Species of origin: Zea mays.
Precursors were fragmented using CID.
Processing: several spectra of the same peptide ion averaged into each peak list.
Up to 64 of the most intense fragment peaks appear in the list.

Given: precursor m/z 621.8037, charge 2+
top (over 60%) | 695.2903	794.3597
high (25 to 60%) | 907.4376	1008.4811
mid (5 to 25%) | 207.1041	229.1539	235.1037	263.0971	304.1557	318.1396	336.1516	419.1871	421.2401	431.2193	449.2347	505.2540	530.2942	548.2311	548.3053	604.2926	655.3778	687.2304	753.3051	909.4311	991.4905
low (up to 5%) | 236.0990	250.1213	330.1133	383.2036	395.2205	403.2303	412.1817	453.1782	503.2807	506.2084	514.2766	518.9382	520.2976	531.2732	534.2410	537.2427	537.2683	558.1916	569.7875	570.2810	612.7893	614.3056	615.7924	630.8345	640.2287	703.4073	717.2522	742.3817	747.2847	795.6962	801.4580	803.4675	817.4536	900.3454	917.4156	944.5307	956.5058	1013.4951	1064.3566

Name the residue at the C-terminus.
Arginine, symbol R.

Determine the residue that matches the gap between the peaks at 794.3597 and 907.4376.
The step is 113.0779; leucine or isoleucine (L/I) has residue mass 113.0841 and matches it.

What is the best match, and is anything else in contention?
1) SFTLVFEDER 99%

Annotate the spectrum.
207.1041 a2, 235.1037 b2, 304.1557 y2, 318.1396 b3-H2O, 336.1516 b3, 419.1871 y3, 421.2401 a4, 431.2193 b4-H2O, 449.2347 b4, 530.2942 b5-H2O, 548.2311 y4, 548.3053 b5, 569.7875 y9-NH3 2+, 570.2810 y9-NH3 2+ 13C, 612.7893 p-H2O 2+, 695.2903 y5, 794.3597 y6, 907.4376 y7, 991.4905 y8-NH3, 1008.4811 y8

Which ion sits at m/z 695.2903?
The ion observed at m/z 695.2903 is y5. It represents the last 5 residues (FEDER), charge 1+.